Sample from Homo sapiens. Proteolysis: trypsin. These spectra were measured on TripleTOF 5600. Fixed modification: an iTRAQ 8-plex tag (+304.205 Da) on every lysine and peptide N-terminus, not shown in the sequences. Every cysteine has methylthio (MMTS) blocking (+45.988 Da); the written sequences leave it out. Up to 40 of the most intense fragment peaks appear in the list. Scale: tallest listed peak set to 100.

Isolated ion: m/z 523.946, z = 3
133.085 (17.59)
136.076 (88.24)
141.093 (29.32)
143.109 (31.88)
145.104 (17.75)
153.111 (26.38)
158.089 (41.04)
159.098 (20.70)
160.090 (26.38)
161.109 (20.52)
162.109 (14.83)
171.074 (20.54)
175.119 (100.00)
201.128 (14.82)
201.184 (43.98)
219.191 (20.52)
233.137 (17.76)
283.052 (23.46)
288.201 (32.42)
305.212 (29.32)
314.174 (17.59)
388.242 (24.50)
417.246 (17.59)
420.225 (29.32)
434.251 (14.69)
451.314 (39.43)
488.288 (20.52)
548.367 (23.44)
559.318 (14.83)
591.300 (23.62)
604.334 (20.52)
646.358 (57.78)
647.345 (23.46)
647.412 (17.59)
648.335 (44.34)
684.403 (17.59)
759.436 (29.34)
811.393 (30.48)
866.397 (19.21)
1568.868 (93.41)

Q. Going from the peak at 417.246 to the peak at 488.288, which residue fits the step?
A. The gap amounts to 71.042; the matching residue is alanine (A) at residue mass 71.037.

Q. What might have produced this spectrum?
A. DGNGYISAAELR (99%)

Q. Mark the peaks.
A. [(175.119, "y1"), (136.076, "imm Y"), (646.358, "y6"), (648.335, "b4"), (288.201, "y2"), (811.393, "b5"), (759.436, "y7"), (305.212, "tag ion"), (591.300, "b3"), (488.288, "y4"), (417.246, "y3"), (559.318, "y5")]

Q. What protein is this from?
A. Calmodulin-1 (CALM1, P0DP23), residues 96 to 107.

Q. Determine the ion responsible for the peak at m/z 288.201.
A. The identity of the m/z 288.201 peak is y2: the last 2 residues (LR), charge 1+.

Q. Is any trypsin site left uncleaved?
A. Zero.

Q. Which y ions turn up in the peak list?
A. y1, y2, y3, y4, y5, y6 and y7.